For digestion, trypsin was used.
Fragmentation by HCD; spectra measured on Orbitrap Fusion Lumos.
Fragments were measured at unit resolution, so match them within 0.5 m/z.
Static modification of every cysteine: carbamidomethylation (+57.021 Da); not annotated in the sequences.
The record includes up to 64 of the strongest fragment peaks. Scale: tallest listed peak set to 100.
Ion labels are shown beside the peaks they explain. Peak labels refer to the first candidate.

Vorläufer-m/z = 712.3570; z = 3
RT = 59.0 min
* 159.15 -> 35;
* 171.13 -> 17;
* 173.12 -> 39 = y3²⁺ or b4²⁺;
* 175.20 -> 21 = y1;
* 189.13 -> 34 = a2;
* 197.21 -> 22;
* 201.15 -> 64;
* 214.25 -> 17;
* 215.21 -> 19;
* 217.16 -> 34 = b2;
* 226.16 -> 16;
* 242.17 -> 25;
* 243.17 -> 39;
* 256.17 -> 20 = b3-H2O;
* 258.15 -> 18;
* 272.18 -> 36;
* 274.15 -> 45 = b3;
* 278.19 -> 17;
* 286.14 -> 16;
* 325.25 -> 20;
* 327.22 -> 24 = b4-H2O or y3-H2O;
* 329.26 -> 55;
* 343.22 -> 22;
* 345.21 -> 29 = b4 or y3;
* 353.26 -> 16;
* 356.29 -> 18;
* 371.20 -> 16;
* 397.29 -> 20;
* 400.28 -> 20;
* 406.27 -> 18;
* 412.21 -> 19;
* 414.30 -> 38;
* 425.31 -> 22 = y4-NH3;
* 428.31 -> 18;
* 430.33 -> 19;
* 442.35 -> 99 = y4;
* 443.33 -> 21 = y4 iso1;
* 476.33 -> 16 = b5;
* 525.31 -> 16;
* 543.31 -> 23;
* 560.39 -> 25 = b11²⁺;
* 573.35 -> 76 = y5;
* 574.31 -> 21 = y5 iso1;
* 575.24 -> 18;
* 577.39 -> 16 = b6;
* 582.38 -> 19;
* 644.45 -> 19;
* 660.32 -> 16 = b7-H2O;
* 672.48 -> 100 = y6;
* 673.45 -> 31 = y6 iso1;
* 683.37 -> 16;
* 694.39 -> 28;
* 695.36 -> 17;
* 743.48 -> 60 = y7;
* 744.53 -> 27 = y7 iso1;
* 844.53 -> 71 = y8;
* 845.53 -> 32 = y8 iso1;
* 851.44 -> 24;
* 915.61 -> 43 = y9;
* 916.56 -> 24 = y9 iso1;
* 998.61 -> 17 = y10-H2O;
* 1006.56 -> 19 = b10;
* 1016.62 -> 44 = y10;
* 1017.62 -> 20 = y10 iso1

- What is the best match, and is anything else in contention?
  SEGAMTTAEQLTATAVMPVAR
Certainty: 99%

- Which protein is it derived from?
  Nucleobase/nucleoside transporter 8.1 (Tb11.02.1105, Q386F0), residues 259 to 279.

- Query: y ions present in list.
  y1, y4, y5, y6, y7, y8, y9 and y10.

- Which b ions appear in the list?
  b2, b3, b5, b6, b10 and b11.

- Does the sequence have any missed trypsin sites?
  Missed sites: 0.